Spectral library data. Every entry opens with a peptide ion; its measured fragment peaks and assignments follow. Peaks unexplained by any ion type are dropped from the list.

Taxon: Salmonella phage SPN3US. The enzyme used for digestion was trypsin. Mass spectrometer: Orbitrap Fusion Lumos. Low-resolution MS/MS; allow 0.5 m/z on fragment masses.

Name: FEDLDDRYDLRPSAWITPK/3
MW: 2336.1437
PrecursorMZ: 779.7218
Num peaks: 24
120.2 18 imm F
129.1 21 y1-H2O
136.1 11 imm Y
147.2 23 y1
159.2 9 imm W
226.2 26 y2-H2O
244.2 100 y2
249.2 11 a2
277.1 8 b2
345.2 13 y3
392.3 8 b3
585.0 66 y10^2
719.9 7 b11^2
724.0 6 y12^2
773.8 16 precursor-H2O^3
847.5 10 b14^2
859.7 5 y14^2
881.6 11 y8-H2O
899.6 11 y8
940.5 37 b15^2
997.2 25 b16^2
1038.7 22 b17-H2O^2 or y9-NH3
1047.6 46 b17^2
1169.5 40 b9
Est. probability: 99%

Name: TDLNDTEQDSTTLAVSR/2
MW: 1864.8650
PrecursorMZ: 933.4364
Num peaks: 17
175.2 78 y1
217.1 45 b2
262.2 100 y2
312.2 44 b3-H2O
361.4 41 y3
426.3 30 b4-H2O
432.3 82 y4
444.4 64 b4
545.4 40 y5
559.4 34 b5
646.5 59 y6
771.3 36 b7-H2O
834.4 33 y8
924.5 80 precursor-H2O^2
949.4 37 y9
1077.6 30 y10
1206.7 38 y11
Est. probability: 99%